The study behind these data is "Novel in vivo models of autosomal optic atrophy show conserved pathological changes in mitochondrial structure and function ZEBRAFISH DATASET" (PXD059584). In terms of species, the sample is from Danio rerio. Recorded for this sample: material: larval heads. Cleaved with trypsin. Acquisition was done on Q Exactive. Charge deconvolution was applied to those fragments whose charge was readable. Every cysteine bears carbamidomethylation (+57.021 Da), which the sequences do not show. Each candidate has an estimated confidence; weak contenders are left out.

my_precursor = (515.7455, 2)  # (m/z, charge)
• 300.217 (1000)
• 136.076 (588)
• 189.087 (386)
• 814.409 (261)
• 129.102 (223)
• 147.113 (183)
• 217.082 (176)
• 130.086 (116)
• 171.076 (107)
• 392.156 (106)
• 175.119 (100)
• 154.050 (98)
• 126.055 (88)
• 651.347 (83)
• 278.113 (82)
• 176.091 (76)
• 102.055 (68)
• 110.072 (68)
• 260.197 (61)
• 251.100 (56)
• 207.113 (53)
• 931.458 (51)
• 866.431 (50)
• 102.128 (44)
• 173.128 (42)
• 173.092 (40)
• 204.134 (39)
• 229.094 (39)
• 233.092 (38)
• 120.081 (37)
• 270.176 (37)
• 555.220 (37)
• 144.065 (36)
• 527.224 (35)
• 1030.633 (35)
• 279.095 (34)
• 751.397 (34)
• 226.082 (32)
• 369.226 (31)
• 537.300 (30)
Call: SEYNNYIK 0.99
PTMs: none
Molecular formula: C46H67N11O16
Precursor error: -0.3 ppm
Bond coverage: 5 of 7
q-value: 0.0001
From protein: Nebulin isoform X1 (neb, A0AC58GGB3)
Position in protein: 1898-1905
Observed mass: 1029.476 Da
Assignments: imm. E 102.055; y1-H2O 129.102; y1-NH3 130.086; imm. Y 136.076; y1 147.113; a2 189.087; b2 217.082; internal NN 229.094; y2 260.197; internal YN 278.113; internal YNN 392.156; y4 537.300; internal YNNY 555.220; y5 651.347; y6 814.409